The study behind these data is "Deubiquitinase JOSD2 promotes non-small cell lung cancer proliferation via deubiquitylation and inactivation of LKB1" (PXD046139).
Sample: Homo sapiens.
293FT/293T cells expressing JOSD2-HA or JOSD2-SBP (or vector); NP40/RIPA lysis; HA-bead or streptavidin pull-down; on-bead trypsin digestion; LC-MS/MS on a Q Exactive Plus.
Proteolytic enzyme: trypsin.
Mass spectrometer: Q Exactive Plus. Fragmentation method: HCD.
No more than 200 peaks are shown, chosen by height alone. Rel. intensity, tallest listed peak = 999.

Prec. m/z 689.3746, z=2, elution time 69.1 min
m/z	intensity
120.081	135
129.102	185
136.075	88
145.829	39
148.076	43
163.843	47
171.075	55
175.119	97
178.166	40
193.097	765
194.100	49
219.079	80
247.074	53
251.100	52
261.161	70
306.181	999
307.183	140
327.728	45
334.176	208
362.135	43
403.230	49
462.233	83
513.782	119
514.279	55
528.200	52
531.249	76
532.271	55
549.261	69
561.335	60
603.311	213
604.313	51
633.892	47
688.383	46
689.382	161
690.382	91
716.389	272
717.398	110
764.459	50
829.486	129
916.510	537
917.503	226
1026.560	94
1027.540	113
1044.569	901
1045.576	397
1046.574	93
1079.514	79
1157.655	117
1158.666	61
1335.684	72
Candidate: [Carbamidomethyl]-YLQSLLAEVER - more likely than not
Precursor neutral mass: 1376.735 Da
Interpreted peaks:
ion	m/z
Imm-Y	136.075
y1	175.119
a1	193.097
a1 iso1	194.100
a2	306.181
a2 iso1	307.183
b2	334.176
y3	403.230
b3	462.233
y9-18^2+	513.782
y9-18^2+ iso1	514.279
b4-18	531.249
y4	532.271
b4	549.261
y5	603.311
y5 iso1	604.313
y6	716.389
y6 iso1	717.398
y7	829.486
y8	916.510
y9-18	1026.560
y9-17	1027.540
y9	1044.569
y9 iso1	1045.576
y9 iso2	1046.574
y10	1157.655
y10 iso1	1158.666